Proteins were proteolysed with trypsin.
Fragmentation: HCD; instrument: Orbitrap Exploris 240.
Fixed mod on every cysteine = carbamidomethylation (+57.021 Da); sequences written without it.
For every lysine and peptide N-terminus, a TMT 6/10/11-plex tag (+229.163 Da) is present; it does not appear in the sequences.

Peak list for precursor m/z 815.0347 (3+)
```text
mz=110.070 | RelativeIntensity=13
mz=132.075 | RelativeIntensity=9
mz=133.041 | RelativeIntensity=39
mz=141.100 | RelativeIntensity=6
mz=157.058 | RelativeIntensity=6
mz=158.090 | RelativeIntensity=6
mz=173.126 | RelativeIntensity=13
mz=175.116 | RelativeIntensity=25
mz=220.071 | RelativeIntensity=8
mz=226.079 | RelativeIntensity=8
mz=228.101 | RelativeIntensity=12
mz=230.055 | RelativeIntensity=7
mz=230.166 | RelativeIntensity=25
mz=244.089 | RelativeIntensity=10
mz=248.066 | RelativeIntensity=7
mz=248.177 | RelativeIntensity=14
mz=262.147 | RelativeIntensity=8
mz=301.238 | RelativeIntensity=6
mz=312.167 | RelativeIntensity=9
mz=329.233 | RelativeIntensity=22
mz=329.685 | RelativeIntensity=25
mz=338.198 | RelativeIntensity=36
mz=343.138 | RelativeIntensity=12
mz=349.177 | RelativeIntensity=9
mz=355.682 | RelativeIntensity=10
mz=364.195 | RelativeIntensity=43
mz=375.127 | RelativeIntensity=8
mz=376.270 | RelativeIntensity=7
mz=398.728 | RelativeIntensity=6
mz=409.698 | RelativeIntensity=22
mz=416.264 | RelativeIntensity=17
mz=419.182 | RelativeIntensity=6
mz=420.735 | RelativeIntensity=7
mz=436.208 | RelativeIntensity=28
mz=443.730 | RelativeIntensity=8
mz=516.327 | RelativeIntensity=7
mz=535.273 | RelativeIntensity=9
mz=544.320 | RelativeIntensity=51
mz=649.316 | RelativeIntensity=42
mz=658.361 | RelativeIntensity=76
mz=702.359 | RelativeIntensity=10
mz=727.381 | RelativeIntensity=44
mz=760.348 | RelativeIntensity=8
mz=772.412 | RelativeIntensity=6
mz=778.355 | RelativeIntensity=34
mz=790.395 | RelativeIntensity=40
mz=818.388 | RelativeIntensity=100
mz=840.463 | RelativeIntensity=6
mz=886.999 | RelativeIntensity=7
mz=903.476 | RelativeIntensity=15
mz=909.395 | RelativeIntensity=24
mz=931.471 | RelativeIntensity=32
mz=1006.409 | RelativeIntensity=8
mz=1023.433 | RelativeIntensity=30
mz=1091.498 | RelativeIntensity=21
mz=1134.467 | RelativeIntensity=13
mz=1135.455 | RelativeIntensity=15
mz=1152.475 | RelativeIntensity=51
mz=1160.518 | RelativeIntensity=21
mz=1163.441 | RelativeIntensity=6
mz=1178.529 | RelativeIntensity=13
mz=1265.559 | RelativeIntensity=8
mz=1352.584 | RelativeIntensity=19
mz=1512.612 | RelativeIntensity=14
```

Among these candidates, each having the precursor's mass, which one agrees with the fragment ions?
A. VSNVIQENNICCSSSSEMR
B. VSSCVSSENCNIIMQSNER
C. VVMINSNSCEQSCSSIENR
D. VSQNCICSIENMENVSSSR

D

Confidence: near certain, 99%
Assignments:
| m/z | ion |
|---|---|
| 133.041 | immonium C(cam) |
| 158.090 | y1-NH3 |
| 175.116 | y1 |
| 220.071 | int CS-CO |
| 226.079 | int EN-H2O |
| 230.055 | int CS-H2O |
| 230.166 | tag ion |
| 244.089 | int EN |
| 248.066 | int CS |
| 262.147 | y2 |
| 301.238 | a1 |
| 329.233 | b1 |
| 349.177 | y3 |
| 375.127 | int ENM |
| 416.264 | b2 |
| 419.182 | y4-NH3 |
| 436.208 | y4 |
| 516.327 | a3 |
| 535.273 | y5 |
| 544.320 | b3 |
| 649.316 | y6 |
| 658.361 | b4 |
| 760.348 | y7-H2O |
| 778.355 | y7 |
| 790.395 | a5 |
| 818.388 | b5 |
| 903.476 | a6 |
| 909.395 | y8 |
| 931.471 | b6 |
| 1006.409 | y9-NH3 |
| 1023.433 | y9 |
| 1091.498 | b7 |
| 1134.467 | y10-H2O |
| 1135.455 | y10-NH3 |
| 1152.475 | y10 |
| 1160.518 | b8-H2O |
| 1178.529 | b8 |
| 1265.559 | y11 |
| 1352.584 | y12 |
| 1512.612 | y13 |